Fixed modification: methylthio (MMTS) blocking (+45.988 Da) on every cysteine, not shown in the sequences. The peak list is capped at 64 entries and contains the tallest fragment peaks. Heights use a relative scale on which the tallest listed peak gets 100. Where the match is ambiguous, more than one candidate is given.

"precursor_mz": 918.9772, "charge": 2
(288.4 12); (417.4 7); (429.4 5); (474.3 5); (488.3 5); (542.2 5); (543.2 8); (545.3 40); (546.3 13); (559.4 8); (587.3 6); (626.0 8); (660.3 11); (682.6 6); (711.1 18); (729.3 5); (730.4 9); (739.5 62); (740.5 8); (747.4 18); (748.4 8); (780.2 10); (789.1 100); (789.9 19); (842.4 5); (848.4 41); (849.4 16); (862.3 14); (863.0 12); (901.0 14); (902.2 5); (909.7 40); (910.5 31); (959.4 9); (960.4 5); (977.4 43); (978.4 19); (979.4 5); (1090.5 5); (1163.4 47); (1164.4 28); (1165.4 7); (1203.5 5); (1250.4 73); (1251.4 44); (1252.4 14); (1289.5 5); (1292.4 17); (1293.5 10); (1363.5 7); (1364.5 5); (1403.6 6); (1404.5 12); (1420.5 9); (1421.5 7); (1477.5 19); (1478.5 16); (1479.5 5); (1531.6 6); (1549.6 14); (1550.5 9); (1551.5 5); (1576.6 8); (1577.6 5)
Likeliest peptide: LFVGGLSWETSDKELR
Estimated probability: 99%
Molecular formula: C83H129N21O26
Calculated mass: 1835.9418 Da
Error: -1.0 ppm
Bond coverage: 12 of 15
Protein: RRM domain-containing protein (BEMITA_LOCUS4238, A0A9P0A3G1)
Location: 44-59
Taxon: Bemisia tabaci
Precursor neutral mass: 1835.940 Da
Ions assigned: 474.3 is b5, 545.3 is y4, 546.3 is y4 isotope, 559.4 is a6, 587.3 is b6, 626.0 is y10++, 660.3 is y5, 711.1 is y12++ or b13++, 729.3 is y6-H2O, 730.4 is y13-H2O++ or y6-NH3, 739.5 is y13++, 747.4 is y6, 748.4 is y6 isotope, 789.1 is y14++, 842.4 is b8-H2O, 848.4 is y7, 849.4 is y7 isotope, 862.3 is y15++, 909.7 is parent-H2O++, 959.4 is y8-H2O, 977.4 is y8, 978.4 is y8 isotope, 1090.5 is b10, 1163.4 is y9, 1164.4 is y9 isotope, 1250.4 is y10, 1251.4 is y10 isotope, 1292.4 is b12, 1293.5 is b12 isotope, 1363.5 is y11, 1364.5 is y11 isotope, 1420.5 is y12 or b13, 1477.5 is y13, 1478.5 is y13 isotope, 1531.6 is b14-H2O, 1549.6 is b14, 1550.5 is b14 isotope, 1576.6 is y14, 1577.6 is y14 isotope

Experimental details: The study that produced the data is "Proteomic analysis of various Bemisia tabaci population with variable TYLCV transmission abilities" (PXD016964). Taxonomy: Bemisia tabaci. The protein sample was treated with trypsin for digestion. Data were collected on LTQ Orbitrap Velos. Expect fragment mass errors of up to 0.5 m/z.